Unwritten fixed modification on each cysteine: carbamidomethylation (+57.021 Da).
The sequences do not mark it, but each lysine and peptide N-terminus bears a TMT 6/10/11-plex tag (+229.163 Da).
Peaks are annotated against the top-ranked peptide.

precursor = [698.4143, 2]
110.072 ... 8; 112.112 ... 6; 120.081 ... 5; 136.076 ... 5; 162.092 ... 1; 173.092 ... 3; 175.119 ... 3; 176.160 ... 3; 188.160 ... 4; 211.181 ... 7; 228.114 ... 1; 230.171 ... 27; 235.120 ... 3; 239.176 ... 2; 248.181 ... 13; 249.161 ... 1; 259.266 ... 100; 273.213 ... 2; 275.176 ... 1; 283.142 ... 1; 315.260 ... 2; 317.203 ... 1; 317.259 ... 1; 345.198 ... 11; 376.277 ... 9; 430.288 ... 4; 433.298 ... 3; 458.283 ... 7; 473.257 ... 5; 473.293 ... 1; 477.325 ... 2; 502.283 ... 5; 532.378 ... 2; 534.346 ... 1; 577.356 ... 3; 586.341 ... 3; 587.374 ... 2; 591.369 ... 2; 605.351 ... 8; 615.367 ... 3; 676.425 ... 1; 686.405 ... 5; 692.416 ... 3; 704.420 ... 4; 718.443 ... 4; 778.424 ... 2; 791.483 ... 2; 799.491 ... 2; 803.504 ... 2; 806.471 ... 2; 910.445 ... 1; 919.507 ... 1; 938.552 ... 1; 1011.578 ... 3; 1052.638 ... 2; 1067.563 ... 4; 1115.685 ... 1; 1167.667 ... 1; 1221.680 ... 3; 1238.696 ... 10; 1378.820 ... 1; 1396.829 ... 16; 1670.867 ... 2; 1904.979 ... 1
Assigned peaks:
120.081: imm F
230.171: intact tag
317.203: a1
345.198: b1
376.277: y1
430.288: a2
458.283: b2
477.325: y2
577.356: a3
591.369: y3
605.351: b3
676.425: a4
686.405: b4-H2O
692.416: y4
704.420: b4
791.483: y5
919.507: b6
938.552: y6
Likeliest peptide: DLFVTNTK
P(correct): 99%
Chemical formula: C58[13C]8H108N12[15N]2O18
Calculated monoisotopic mass: 1394.8175 Da
Precursor error: -2.5 ppm
Cleavages seen: 7 of 7
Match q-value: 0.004
Protein match: Enolase (eno, P37869)
Location: 315-322
Organism: Bacillus subtilis
Cleavage: one end was not made by the enzyme

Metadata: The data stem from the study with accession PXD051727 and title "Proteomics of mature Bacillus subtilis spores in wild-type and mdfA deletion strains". The sample under study is from Bacillus subtilis PY79. Sample conditions: strain: PY79; material: mature spores; extract: high pH reversed-phase peptide fraction; fraction: 5. Digestion was done with trypsin. Mass spectrometer used: Orbitrap Fusion.